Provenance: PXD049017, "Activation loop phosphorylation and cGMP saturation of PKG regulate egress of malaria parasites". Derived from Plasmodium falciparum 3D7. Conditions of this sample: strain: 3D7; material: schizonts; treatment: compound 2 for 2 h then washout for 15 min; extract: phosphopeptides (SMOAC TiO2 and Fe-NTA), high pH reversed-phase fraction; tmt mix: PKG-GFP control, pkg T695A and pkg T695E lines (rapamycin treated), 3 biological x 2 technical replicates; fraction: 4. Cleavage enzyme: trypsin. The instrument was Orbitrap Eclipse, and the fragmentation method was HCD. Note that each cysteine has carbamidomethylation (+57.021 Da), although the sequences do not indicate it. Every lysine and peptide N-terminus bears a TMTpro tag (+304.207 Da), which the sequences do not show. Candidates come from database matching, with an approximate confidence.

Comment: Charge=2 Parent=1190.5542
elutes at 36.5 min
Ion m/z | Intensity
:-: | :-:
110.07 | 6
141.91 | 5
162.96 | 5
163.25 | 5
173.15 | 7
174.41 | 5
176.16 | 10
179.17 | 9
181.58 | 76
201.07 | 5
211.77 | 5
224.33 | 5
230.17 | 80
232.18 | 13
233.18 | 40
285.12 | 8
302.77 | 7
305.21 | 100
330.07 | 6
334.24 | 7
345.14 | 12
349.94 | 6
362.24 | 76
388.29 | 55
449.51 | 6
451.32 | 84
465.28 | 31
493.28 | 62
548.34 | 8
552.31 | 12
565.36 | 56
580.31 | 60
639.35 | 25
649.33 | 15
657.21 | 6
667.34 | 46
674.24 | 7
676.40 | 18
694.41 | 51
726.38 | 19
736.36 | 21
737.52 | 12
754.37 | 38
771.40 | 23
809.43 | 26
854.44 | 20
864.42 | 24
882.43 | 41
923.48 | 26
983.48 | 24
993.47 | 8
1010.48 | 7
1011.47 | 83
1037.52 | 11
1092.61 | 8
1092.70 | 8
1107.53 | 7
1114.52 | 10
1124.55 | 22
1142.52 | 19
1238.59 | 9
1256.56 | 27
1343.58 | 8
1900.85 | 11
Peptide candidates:
#1 GMSSSQEMNSNNDENK: near certain, 99%
PTMs: only the fixed ones
Molecular formula: C81[13C]14H156N24[15N]4O38S2
Theoretical neutral mass: 2379.0928 Da
Precursor error: +0.4 ppm
Bonds covered: 15 of 15
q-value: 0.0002
Stretches of unproven order: none
Ions assigned:
intact tag	305.21
a1	334.24
SQE internal	345.14
b1	362.24
y1	451.32
a2	465.28
b2	493.28
y2-NH3	548.34
a3	552.31
y2	565.36
b3	580.31
a4	639.35
b4-H2O	649.33
b4	667.34
y3-H2O	676.40
y3	694.41
a5	726.38
b5-H2O	736.36
b5	754.37
y4	809.43
a6	854.44
b6-H2O	864.42
b6	882.43
y5	923.48
a7	983.48
b7-H2O	993.47
b7	1011.47
y6	1037.52
y7-NH3	1107.53
a8	1114.52
y7	1124.55
b8	1142.52
y8	1238.59
b9	1256.56
b10	1343.58